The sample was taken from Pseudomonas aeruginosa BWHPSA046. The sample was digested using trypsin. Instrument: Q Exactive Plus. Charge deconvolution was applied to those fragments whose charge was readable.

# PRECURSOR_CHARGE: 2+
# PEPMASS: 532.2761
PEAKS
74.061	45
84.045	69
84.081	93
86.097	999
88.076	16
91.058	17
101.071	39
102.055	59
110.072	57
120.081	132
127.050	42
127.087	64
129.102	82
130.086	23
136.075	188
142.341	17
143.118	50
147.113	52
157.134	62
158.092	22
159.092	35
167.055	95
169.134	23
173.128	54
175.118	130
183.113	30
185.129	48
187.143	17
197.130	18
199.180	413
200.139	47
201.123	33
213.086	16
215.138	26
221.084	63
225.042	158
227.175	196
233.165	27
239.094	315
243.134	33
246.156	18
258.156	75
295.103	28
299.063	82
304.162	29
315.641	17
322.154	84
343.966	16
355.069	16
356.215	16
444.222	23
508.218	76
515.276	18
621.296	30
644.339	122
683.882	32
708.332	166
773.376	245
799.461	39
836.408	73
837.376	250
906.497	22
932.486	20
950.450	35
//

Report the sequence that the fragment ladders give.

Precursor record: m/z 532.2761 | charge 2+ | neutral mass 1062.538 Da.

From a start of water plus a proton (19.018), the y ions read from the C-terminal end:
y1 175.118: +156.100 = R
y2 322.154: +147.036 = M(+15.99)
y 508.218: +186.064 = a gap that may be W, or A + D, or E + G (this step gives no order)
y 621.296: +113.078 = L/I
y 708.332: +87.036 = S
y 837.376: +129.044 = E
y 950.450: +113.074 = L/I
MH+ exceeds the last y ion by 113.09, corresponding to L/I

b series (read from the N-terminus; start 1.007, a proton):
b2 227.175: +226.168 = a mass that would fit L/I + L/I
b3 356.215: +129.040 = E

So far the sequence reads LLESL[186.064]M(ox)R, with masses in place of the unread parts. Mass does not tell L from I, so L stands for either.

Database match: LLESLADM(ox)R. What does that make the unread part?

AD weighs 186.064, for the gap of 186.064.
Its calculated mass is 1062.538 Da, and the precursor gives 1062.538.

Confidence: 99%
Ions assigned: imm. E-H2O = 84.05, imm. L/I = 86.10, imm. E = 102.06, internal LA-CO = 157.13, y1-NH3 = 158.09, internal SL-CO = 173.13, y1 = 175.12, internal SL-H2O = 183.11, internal LA = 185.13, a2 = 199.18, internal SL = 201.12, internal LE-CO = 215.14, b2 = 227.18, internal LE = 243.13, y2-CH4SO = 258.16, y2 = 322.15, b3 = 356.22, y4-CH4SO = 444.22, y4 = 508.22, y5 = 621.30, y6 = 708.33, y7-CH4SO = 773.38, y7 = 837.38, y8 = 950.45